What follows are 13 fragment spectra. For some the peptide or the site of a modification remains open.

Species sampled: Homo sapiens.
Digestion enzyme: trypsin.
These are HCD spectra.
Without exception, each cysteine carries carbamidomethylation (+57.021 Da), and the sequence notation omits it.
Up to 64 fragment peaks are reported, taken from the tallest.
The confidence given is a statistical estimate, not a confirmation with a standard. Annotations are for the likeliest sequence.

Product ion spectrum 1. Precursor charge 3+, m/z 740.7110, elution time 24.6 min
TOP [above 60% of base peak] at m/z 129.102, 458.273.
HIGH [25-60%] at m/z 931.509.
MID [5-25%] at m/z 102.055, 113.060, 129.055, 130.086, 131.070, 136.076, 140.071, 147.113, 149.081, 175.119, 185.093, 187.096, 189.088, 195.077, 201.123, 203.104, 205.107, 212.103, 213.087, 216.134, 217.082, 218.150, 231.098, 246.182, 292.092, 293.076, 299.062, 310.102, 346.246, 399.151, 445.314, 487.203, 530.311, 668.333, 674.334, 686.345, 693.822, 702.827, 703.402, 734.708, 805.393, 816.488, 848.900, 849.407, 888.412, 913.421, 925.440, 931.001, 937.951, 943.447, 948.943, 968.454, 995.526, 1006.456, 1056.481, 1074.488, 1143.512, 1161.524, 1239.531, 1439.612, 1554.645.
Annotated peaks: y1 +K = 147.113, y2 +A = 218.150, y3 +K = 346.246, y4 +V = 445.314, y6 +EE = 703.402, y7 +L = 816.488, y8 +D = 931.509, y9(2+) +K = 530.311, y16(2+) = 931.001, y17(2+) +E = 995.526, b2 +ET = 231.098, b6 = 686.345, b8 +QE = 943.447, b9 +M = 1074.488, b10 +S = 1161.524, b12(2+) +KD = 702.827, b15(2+) +LEE = 888.412, b16(2+) +V = 937.951, y1-H2O = 129.102, y1-NH3 = 130.086, y2-NH3 = 201.123, b2-H2O = 213.087, b4-H2O = 399.151, b6-H2O = 668.333, b8-H2O = 925.440, b9-H2O = 1056.481, b10-H2O = 1143.512, b12-H2O(2+) = 693.822, a1 = 102.055, a2 = 203.104, p-H2O(3+) = 734.708, int(SK) = 216.134, int(DLEE) = 487.203
What it could be:
- ETEGLRQEMSKDLEEVKAK [high]
Elemental formula: C92H158N26O35S | Explained intensity: 54% | Precursor neutral mass: 2219.111 Da

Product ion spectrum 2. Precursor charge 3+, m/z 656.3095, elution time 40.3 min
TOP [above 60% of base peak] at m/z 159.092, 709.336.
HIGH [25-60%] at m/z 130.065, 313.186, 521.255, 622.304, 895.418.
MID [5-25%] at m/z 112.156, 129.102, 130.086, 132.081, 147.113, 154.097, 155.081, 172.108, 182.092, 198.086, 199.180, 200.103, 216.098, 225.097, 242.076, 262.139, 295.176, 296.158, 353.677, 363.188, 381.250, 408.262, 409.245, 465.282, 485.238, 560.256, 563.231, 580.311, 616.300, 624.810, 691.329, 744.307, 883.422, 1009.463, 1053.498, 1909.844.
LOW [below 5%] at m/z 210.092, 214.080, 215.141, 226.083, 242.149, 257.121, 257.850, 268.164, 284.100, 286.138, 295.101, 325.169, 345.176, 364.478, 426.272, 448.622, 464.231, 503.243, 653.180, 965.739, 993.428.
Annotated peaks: y1 +K = 147.113, y2 +D = 262.139, y3 +T = 363.188, y4 +T = 464.231, y5 +G = 521.255, y6 +T = 622.304, y7 +S = 709.336, y8 +W = 895.418, y9 +N = 1009.463, b2 +QA = 200.103, b3 +L = 313.186, b4 +L = 426.272, y1-H2O = 129.102, y1-NH3 = 130.086, y3-H2O = 345.176, y5-H2O = 503.243, y7-H2O = 691.329, y10-H2O(2+) = 560.256, b2-H2O = 182.092, b3-H2O = 295.176, b3-NH3 = 296.158, b4-H2O = 408.262, b4-NH3 = 409.245, b5-H2O = 465.282, b6-H2O = 580.311, b11-H2O = 1053.498, a2 = 172.108, int(SQ-H2O) = 198.086, int(SQ) = 216.098, int(LGD) = 286.138, Imm-W = 159.092
What it could be:
- QALLGDSGSQNWSTGTTDK selected as M+1 [fairly high]
Elemental formula: C81H128N24O33 | Explained intensity: 75% | Precursor neutral mass: 1965.907 Da (M+1 peak)

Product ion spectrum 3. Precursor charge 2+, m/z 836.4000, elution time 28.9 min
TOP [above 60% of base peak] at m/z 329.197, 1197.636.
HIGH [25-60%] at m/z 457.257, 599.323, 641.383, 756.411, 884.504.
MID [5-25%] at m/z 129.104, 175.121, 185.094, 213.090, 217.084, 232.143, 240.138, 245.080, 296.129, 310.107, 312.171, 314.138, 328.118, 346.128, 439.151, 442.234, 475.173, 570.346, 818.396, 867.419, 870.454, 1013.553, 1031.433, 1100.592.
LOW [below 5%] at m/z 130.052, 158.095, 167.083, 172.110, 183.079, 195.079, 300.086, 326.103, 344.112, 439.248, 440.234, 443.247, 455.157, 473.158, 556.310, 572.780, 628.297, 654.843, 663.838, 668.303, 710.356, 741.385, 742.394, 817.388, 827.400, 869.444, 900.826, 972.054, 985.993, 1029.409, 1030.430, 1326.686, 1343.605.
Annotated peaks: y1 +R = 175.121, y2 +G = 232.143, y3 +P = 329.197, y4 +Q = 457.257, y5 +L = 570.346, y6 +A = 641.383, y7 +D = 756.411, y8 +K = 884.504, y9 +E = 1013.553, y10 +S = 1100.592, y11 +P = 1197.636, y11(2+) = 599.323, y12 +E = 1326.686, y12(2+) = 663.838, b1 +(+42.01)-S = 130.052, b3 +TD = 346.128, b4 +E = 475.173, b9 = 1031.433, b12 +ALQ = 1343.605, y1-NH3 = 158.095, y3-NH3 = 312.171, y4-H2O = 439.248, y4-NH3 = 440.234, y12-H2O(2+) = 654.843, b2-H2O = 213.090, b3-H2O = 328.118, p-H2O(2+) = 827.400, int(PS-H2O) = 167.083, int(PS) = 185.094, int(TD) = 217.084, int(DE) = 245.080, int(EPS-H2O) = 296.129, int(EPS) = 314.138, int(PSEK) = 442.234
What it could be:
- (+42.01)-STDEPSEKDALQPGR [high]
Elemental formula: C68H110N20O29 | Explained intensity: 82% | Precursor neutral mass: 1670.785 Da

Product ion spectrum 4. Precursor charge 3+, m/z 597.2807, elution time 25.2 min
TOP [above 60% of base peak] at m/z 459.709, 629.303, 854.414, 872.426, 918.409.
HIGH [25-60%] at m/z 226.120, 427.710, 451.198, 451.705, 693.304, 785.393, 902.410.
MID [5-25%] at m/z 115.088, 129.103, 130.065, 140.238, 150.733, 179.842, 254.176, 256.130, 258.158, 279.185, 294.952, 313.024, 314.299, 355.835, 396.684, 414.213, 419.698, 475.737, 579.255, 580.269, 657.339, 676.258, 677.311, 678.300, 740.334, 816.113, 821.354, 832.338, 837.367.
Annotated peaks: y3 +EM(+15.99)R = 451.198, y4 +Q = 579.255, y5 +N = 693.304, y6 +Q = 821.354, y7 +P = 918.409, y7(2+) = 459.709, b6 = 657.339, b7 +Q = 785.393, b8 +S = 872.426, y2-CH4SO = 258.158, y5-CH4SO = 629.303, b8-H2O = 854.414, b8-H2O(2+) = 427.710, int(PQ) = 226.120, int(PAS) = 256.130
What it could be:
- KPASWSQSPQNQEM(+15.99)R [high]
Elemental formula: C74H116N24O26S | Explained intensity: 65% | Precursor neutral mass: 1788.820 Da

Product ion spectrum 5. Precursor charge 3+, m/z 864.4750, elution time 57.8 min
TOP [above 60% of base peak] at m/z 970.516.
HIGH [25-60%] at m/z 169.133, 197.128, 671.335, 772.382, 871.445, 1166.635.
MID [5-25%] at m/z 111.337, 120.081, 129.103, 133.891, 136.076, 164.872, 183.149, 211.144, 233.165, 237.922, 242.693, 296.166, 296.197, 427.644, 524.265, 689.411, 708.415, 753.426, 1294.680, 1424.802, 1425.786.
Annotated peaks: y3 +WYR = 524.265, y4 +F = 671.335, y5 +T = 772.382, y6 +V = 871.445, y7 +V = 970.516, y9 +PV = 1166.635, b13 = 1424.802, a2 = 233.165, int(PV-CO) = 169.133, int(PL-CO) = 183.149, int(PV) = 197.128, int(PL) = 211.144, int(PVV) = 296.197, Imm-F = 120.081, Imm-Y = 136.076
What it could be:
- LFNSPLKPLADLDPVVVTFWYR selected as M+1 [fairly high]
Elemental formula: C126H188N28O31 | Explained intensity: 79% | Precursor neutral mass: 2590.403 Da (M+1 peak)

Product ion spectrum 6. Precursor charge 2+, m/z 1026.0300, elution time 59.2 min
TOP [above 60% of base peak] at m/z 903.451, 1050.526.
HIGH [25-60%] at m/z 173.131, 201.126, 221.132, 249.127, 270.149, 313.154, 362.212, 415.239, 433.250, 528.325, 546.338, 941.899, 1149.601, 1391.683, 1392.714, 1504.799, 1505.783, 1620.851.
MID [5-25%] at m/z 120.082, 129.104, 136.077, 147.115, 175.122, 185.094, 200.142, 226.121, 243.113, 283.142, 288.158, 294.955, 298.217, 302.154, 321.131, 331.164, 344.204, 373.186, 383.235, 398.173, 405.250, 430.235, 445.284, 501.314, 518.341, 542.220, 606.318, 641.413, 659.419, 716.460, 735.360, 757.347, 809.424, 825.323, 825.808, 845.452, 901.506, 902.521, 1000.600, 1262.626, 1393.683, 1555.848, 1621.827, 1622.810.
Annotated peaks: y1 +K = 147.115, y5 = 606.318, y6 +E = 735.360, y8 +PA = 903.451, y9 +F = 1050.526, y10 +V = 1149.601, y12 +NQ = 1391.683, y13 +I = 1504.799, y16(2+) +LAL = 901.506, b2 +TF = 249.127, b3 +L = 362.212, b4 +A = 433.250, b5 +L = 546.338, b6 +I = 659.419, b9 +NQV = 1000.600, y1-H2O = 129.104, b3-H2O = 344.204, b4-H2O = 415.239, b5-H2O = 528.325, b6-H2O = 641.413, b14-H2O = 1555.848, a2 = 221.132, a5 = 518.341, int(NQ) = 243.113, int(LAL) = 298.217, int(DSK-H2O) = 313.154, int(DSK) = 331.164, int(FLAL) = 445.284, int(PAEED) = 542.220, Imm-F = 120.082
What it could be:
- TFLALINQVFPAEEDSKK selected as M+1 [fairly high]
Elemental formula: C94H148N22O29 | Explained intensity: 60% | Precursor neutral mass: 2050.045 Da (M+1 peak)

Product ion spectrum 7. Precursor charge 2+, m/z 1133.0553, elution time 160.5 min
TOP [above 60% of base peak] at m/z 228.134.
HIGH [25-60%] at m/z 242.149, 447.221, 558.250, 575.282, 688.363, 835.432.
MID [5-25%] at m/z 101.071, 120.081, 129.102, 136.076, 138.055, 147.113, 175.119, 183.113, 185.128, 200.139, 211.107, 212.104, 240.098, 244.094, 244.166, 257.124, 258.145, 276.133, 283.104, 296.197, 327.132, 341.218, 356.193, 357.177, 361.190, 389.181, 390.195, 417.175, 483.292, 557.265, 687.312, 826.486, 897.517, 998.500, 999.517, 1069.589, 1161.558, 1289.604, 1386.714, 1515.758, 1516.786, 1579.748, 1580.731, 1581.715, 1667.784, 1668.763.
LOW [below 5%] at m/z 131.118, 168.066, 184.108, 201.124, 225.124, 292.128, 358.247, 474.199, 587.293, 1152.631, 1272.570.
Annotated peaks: y1 +K = 147.113, y3 +NE = 390.195, y4 +G = 447.221, y5 +Q = 575.282, y6 +L = 688.363, y7 +F = 835.432, y8 +Y = 998.500, y9 +Y = 1161.558, y13 = 1580.731, y14 +S = 1667.784, b2 +LN = 228.134, b3 +L = 341.218, y1-H2O = 129.102, y2-H2O = 258.145, y5-H2O = 557.265, y5-NH3 = 558.250, b2-NH3 = 211.107, a2 = 200.139, int(LQ) = 242.149, int(NE) = 244.094, int(QQ) = 257.124, int(FQ) = 276.133, int(QY) = 292.128, int(YY) = 327.132, int(NLQ) = 356.193, int(YYF) = 474.199, Imm-Q = 101.071, Imm-F = 120.081, Imm-Y = 136.076
What it could be:
- LNLQQSGSFQYYFLQGNEK selected as M+1 [medium]
- LNLQ(+0.98)QSGSFQYYFLQGNEK [very low]
- LNLQQ(+0.98)SGSFQYYFLQGNEK [very low]
Precursor neutral mass: 2264.096 Da (M+1 peak)

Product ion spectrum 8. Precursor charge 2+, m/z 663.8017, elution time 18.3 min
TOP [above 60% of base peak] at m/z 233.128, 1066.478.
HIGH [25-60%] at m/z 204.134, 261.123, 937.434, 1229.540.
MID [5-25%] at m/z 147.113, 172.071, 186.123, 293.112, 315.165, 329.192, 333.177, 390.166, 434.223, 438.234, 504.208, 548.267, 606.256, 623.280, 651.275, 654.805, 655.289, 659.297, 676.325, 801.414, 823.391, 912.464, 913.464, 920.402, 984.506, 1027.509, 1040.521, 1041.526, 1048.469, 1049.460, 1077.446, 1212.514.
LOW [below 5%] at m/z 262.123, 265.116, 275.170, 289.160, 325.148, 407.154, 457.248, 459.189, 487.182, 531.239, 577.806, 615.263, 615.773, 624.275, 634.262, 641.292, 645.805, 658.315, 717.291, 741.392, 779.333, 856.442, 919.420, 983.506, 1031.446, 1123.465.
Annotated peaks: y1 +K = 147.113, y2 +G = 204.134, y3 +E = 333.177, y4 +T = 434.223, y5 +N = 548.267, y6 +Q = 676.325, y7 +F = 823.391, y8 +N = 937.434, y9 +E = 1066.478, y10 +Y = 1229.540, b2 +PY = 261.123, b3 +E = 390.166, b4 +N = 504.208, b5 +F = 651.275, b6 +Q = 779.333, b9 +NTE = 1123.465, y2-H2O = 186.123, y3-H2O = 315.165, y5-NH3 = 531.239, y6-H2O = 658.315, y6-NH3 = 659.297, y8-H2O = 919.420, y8-NH3 = 920.402, y9-H2O = 1048.469, y9-NH3 = 1049.460, y10-NH3 = 1212.514, b4-NH3 = 487.182, a2 = 233.128, a5 = 623.280, p-NH3(2+) = 655.289, int(YE-CO) = 265.116, int(YE) = 293.112, int(YEN) = 407.154
What it could be:
- PYENFQNTEGK [high]
Elemental formula: C58H83N15O21 | Explained intensity: 78% | Precursor neutral mass: 1325.589 Da

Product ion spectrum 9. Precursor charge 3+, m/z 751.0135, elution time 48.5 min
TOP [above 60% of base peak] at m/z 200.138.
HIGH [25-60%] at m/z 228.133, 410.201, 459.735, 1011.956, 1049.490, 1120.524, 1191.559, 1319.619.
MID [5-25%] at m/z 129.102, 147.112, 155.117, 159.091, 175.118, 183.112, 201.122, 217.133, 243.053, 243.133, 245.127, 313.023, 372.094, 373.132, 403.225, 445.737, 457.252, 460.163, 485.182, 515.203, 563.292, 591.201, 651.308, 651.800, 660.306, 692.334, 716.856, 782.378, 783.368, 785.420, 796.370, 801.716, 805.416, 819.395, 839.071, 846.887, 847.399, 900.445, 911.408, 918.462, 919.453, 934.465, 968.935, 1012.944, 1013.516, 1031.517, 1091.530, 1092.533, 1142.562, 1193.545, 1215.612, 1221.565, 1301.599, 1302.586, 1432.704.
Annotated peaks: y1 +R = 175.118, y4 +EMK = 563.292, y5 +E = 692.334, y6 +L = 805.416, y7 +E = 934.465, y8 +D = 1049.490, y9 +A = 1120.524, y10 +A = 1191.559, y11 +Q = 1319.619, y11(2+) = 660.306, y12 +I = 1432.704, y12(2+) = 716.856, y13(2+) +M = 782.378, y14(2+) +E = 846.887, y15(2+) +E = 911.408, y17(2+) +SN = 1011.956, b2 +NL = 228.133, y11-H2O = 1301.599, y11-NH3 = 1302.586, y11-H2O(2+) = 651.308, y11-NH3(2+) = 651.800, a2 = 200.138, int(LS-H2O) = 183.112, int(LS) = 201.122, int(EL) = 243.133, int(NEE) = 373.132, int(SNEE) = 460.163
What it could be:
- NLSNEEMIQAADELEEMKR selected as M+1 [fairly high]
Elemental formula: C91H152N26O36S2 | Explained intensity: 54% | Precursor neutral mass: 2250.019 Da (M+1 peak)

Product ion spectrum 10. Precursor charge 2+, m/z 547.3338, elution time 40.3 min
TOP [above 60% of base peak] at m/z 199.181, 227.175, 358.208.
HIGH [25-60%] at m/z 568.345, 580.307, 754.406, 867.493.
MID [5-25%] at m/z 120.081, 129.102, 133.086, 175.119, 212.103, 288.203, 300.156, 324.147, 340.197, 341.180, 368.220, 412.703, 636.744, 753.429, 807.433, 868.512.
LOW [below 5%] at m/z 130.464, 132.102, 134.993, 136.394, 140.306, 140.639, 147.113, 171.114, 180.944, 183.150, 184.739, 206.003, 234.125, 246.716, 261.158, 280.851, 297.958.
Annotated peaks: y1 +K = 147.113, y2 +N = 261.158, y3 +P = 358.208, y5 +PL = 568.345, y7 +GQ(+0.98) = 754.406, y8 +I = 867.493, b2 +LL = 227.175, y1-H2O = 129.102, y3-H2O = 340.197, y3-NH3 = 341.180, a2 = 199.181, int(IG) = 171.114, int(PN) = 212.103, int(IGQ(+0.98)) = 300.156
What it could be:
- LLIGQ(+0.98)PLPNK [high]
Elemental formula: C51H88N12O14 | Explained intensity: 75% | Precursor neutral mass: 1092.653 Da

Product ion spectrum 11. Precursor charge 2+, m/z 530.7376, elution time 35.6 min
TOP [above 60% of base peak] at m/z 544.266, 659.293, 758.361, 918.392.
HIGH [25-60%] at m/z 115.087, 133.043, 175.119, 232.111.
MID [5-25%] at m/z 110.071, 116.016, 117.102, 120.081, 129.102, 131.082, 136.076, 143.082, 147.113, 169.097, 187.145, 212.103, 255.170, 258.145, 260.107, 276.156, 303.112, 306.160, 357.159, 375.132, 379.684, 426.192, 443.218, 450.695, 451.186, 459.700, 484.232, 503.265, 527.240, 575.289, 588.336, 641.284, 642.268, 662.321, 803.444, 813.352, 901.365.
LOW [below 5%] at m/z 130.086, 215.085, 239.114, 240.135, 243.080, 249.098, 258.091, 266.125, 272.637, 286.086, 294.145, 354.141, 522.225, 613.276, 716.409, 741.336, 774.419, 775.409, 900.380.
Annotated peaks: y1 +R = 175.119, y2 +M = 306.160, y3 +H = 443.218, y4 +T = 544.266, y4(2+) = 272.637, y5 +D = 659.293, y6 +V = 758.361, y6(2+) = 379.684, y7 +C = 918.392, y7(2+) = 459.700, b1 +(+43.01)-V = 143.082, b2 +C = 303.112, y3-NH3 = 426.192, y4-NH3 = 527.240, y5-H2O = 641.284, y5-NH3 = 642.268, y6-NH3 = 741.336, y7-H2O = 900.380, y7-NH3 = 901.365, y7-H2O(2+) = 450.695, y7-NH3(2+) = 451.186, a1 = 115.087, p-NH3(2+) = 522.225, int(CV-CO) = 232.111, int(TH) = 239.114, int(CV) = 260.107, int(DTH) = 354.141, int(CVD) = 375.132, Imm-H = 110.071, Imm-C(cam) = 133.043
What it could be:
- (+43.01)-VCVDTHMR [high]
Elemental formula: C41H69N15O14S2 | Explained intensity: 76% | Precursor neutral mass: 1059.461 Da

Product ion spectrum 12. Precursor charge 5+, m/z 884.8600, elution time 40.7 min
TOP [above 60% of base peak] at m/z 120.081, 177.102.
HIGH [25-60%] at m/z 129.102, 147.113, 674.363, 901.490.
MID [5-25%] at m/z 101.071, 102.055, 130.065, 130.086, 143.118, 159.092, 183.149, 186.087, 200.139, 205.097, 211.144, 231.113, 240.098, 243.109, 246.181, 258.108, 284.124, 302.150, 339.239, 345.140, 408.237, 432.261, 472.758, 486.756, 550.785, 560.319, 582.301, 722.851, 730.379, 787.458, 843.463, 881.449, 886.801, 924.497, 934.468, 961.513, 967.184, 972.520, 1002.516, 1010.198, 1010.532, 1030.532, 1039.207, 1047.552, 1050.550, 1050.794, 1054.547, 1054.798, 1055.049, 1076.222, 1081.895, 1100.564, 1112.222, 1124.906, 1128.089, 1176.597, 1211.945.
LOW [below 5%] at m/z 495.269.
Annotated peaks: y1 +K = 147.113, y2 +V = 246.181, y3 +W = 432.261, y4 +Q = 560.319, y5 +N = 674.363, y7 +NI = 901.490, y8 +A = 972.520, y12(2+) = 722.851, y20(2+) = 1128.089, y24(3+) = 886.801, y25(3+) +L = 924.497, y26(3+) +Q = 967.184, y27(3+) +E = 1010.198, y28(3+) +S = 1039.207, y29(3+) +Q = 1081.895, y30(3+) +E = 1124.906, b2 +GF = 205.097, b3 +P = 302.150, b8 = 934.468, b9 +L = 1047.552, b10 +E = 1176.597, b30(3+) = 1112.222, y1-H2O = 129.102, y1-NH3 = 130.086, b9-NH3 = 1030.532, a2 = 177.102, int(PI-CO) = 183.149, int(AN) = 186.087, int(AK) = 200.139, int(PI) = 211.144, int(EQ-H2O) = 240.098, int(NQ) = 243.109, int(EQ) = 258.108, int(PIK) = 339.239, int(EQS) = 345.140, int(PIKEDF) = 730.379, Imm-Q = 101.071, Imm-E = 102.055, Imm-F = 120.081, Imm-W = 159.092, y27(3+) M+1 = 1010.532
What it could be:
- GFPIKEDFLEQSEQLFGAKPVSLTGKQEDDLANINQWVK selected as M+1 [fairly high]
Elemental formula: C200H308N50O63 | Explained intensity: 76% | Precursor neutral mass: 4419.264 Da (M+1 peak)

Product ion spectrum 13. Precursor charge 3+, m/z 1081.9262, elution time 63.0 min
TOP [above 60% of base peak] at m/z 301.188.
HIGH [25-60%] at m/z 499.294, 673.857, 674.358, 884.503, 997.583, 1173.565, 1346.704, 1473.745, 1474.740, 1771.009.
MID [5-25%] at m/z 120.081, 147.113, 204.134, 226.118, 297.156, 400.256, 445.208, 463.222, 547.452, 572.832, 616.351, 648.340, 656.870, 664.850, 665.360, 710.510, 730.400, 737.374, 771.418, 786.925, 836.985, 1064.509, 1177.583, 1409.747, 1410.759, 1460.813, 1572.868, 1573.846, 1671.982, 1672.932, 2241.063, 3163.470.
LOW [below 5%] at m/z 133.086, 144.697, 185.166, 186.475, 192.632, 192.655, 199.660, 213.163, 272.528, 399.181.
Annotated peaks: y1 +K = 147.113, y2 +G = 204.134, y3 +P = 301.188, y4 +V = 400.256, y6 +TM(+15.99) = 648.340, y10 = 1064.509, y11 +L = 1177.583, y14 +PQA = 1473.745, y14(2+) = 737.374, y15(2+) +V = 786.925, b7 = 771.418, b8 +I = 884.503, b9 +I = 997.583, b9(2+) = 499.294, b10(2+) +F = 572.832, b11(2+) +S = 616.351, b12 +D = 1346.704, b12(2+) = 673.857, b13(2+) +I = 730.400, b14 +L = 1572.868, b16 +VV = 1771.009, y14-CH4SO = 1409.747, b12-H2O(2+) = 664.850, int(PQ) = 226.118, int(PQA) = 297.156, int(IFSD) = 463.222, Imm-F = 120.081, b12(2+) M+1 = 674.358, y14 M+1 = 1474.740
What it could be:
- RFPLDAAIIFSDILVVPQALGMEVTM(+15.99)VPGK [fairly high]
Elemental formula: C149H243N35O41S2 | Explained intensity: 77% | Precursor neutral mass: 3242.757 Da